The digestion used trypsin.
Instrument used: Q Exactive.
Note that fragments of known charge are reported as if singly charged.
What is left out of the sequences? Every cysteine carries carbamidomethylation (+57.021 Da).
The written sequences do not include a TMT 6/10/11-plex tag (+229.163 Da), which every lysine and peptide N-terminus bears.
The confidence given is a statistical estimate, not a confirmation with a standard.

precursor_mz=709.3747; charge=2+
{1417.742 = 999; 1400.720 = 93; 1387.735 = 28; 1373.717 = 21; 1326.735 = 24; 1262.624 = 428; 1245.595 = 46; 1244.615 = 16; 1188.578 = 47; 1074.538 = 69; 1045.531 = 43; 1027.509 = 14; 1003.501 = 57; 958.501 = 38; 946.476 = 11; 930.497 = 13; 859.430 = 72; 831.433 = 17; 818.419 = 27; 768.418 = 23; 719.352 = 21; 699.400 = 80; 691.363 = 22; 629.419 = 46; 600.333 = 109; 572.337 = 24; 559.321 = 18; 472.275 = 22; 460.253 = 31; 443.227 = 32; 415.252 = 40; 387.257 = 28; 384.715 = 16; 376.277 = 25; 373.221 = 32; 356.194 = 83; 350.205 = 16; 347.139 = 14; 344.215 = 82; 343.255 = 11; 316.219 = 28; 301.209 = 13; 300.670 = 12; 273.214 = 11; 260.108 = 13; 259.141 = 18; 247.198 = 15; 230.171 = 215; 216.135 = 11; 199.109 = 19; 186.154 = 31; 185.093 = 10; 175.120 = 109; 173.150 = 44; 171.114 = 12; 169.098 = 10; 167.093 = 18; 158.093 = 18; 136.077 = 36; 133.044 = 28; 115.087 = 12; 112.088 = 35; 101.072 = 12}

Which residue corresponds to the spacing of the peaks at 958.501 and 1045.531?
It works out to 87.030, which fits serine (S) (residue mass 87.032).

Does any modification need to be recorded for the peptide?
Nope.

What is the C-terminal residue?
That is arginine (R).

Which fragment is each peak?
ion	m/z
y1 +R	175.120
y3 +PT	373.221
y4 +S	460.253
y5 +V	559.321
y6 +C	719.352
y7 +V	818.419
y8 +Q	946.476
y9 +G	1003.501
y10 +A	1074.538
b1 +N	344.215
b2 +A	415.252
b3 +G	472.275
b4 +Q	600.333
b5 +V	699.400
b6 +C	859.430
b7 +V	958.501
b8 +S	1045.531
y1-NH3	158.093
y2-NH3	259.141
y3-NH3	356.194
y4-NH3	443.227
a1	316.219
a2	387.257
a4	572.337
a6	831.433
prec	1417.742
int. CVS	347.139
Imm-Q	101.072
Imm-R-NH3	112.088
Imm-C(cam)	133.044
cleaved tag	230.171

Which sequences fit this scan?
NAGQVCVSPTR, secure

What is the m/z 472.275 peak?
m/z 472.275 is identified as b3, representing the first 3 residues (NAG), charge 1+.

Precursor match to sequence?
That is an error of +0.1 ppm, since the calculated m/z is 709.3746.